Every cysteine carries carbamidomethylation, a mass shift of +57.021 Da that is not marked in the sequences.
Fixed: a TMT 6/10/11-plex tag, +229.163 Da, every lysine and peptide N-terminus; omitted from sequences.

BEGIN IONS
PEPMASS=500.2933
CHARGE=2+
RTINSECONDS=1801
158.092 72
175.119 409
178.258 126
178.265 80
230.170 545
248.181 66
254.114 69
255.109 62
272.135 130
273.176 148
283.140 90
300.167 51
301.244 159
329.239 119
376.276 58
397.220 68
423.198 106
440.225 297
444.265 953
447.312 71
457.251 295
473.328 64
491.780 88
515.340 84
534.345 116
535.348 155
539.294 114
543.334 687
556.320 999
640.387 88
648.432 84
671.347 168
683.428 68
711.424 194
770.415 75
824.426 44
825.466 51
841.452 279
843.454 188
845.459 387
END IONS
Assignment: VDVPANR (0.99)
Modified residues: only the fixed ones; Monoisotopic mass: 998.5712 Da; Precursor mass error: +0.9 ppm; Backbone bonds with an ion: 6 of 6; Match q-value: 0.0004; From protein: Phenylalanine--tRNA ligase beta subunit (Farsb, A0A9J7F7M2); Location: 65-71; Neutral mass: 998.572 Da; Order not shown by the fragments: none
What each peak is: 158.092 y1-NH3 | 175.119 y1 | 230.170 tag ion | 272.135 y2-NH3 | 283.140 int PAN | 301.244 a1 | 329.239 b1 | 440.225 y4-NH3 | 444.265 b2 | 457.251 y4 | 491.780 precursor-NH3^2 | 515.340 a3 | 539.294 y5-NH3 | 543.334 b3 | 556.320 y5 | 640.387 b4 | 671.347 y6 | 683.428 a5 | 711.424 b5 | 825.466 b6

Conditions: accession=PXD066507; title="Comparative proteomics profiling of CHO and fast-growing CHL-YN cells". Source organism: Cricetulus griseus. Sample details: tmt channels: CHO-K1-IgG cells, CHL-YN-IgG cells, lung tissue (triplicates); fraction: 23. Enzyme used for proteolysis: trypsin. Instrument and fragmentation method: Orbitrap Fusion Lumos, HCD.